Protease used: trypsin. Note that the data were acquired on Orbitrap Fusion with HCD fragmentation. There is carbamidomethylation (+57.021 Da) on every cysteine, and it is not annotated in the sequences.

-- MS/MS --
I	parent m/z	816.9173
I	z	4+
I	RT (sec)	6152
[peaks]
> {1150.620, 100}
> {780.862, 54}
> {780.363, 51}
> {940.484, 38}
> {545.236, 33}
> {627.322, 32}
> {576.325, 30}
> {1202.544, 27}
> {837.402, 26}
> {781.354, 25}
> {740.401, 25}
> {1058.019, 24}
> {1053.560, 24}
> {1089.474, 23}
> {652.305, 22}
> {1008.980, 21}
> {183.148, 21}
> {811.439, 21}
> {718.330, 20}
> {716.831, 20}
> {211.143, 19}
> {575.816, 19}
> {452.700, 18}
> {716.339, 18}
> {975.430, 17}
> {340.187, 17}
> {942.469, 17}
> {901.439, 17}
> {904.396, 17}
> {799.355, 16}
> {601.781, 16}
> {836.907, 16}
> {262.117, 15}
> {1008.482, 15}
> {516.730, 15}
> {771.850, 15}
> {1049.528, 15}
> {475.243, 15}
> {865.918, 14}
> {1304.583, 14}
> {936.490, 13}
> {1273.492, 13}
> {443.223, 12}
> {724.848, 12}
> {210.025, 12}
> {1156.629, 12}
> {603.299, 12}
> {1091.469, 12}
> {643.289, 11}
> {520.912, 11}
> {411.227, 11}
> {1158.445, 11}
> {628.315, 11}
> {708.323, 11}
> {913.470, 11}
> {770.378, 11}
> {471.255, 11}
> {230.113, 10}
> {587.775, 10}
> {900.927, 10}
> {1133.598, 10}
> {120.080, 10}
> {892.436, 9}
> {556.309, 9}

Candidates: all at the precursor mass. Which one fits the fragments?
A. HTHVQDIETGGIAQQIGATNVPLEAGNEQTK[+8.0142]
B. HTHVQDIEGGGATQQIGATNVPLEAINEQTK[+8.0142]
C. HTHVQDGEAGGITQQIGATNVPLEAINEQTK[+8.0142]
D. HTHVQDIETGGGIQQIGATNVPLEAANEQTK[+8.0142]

Answer C: HTHVQDGEAGGITQQIGATNVPLEAINEQTK[+8.0142].

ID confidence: confident, 99%
Annotation: 1150.620 (y10), 780.862 (b15^2+ isotope), 780.363 (b15^2+), 940.484 (y8), 545.236 (b11^2+), 627.322 (y5), 1202.544 (b12), 837.402 (b16^2+ isotope), 740.401 (y6), 1058.019 (b21^2+), 1053.560 (y9), 1089.474 (b11), 652.305 (b13^2+), 1008.980 (b20^2+ isotope), 183.148 (int PL-28), 811.439 (y7), 718.330 (b6), 211.143 (int PL), 575.816 (y10^2+), 452.700 (b8^2+), 716.339 (b14^2+), 975.430 (b9), 340.187 (int PLE), 942.469 (b19-18^2+), 904.396 (b8), 601.781 (b12^2+), 836.907 (b16^2+), 1008.482 (b20^2+), 516.730 (b10^2+), 771.850 (b15-17^2+), 475.243 (b4), 603.299 (b5), 411.227 (int PLEA), 471.255 (int ITQQ), 230.113 (int TQ), 900.927 (b18^2+), 1133.598 (y10-17), 892.436 (b18-17^2+)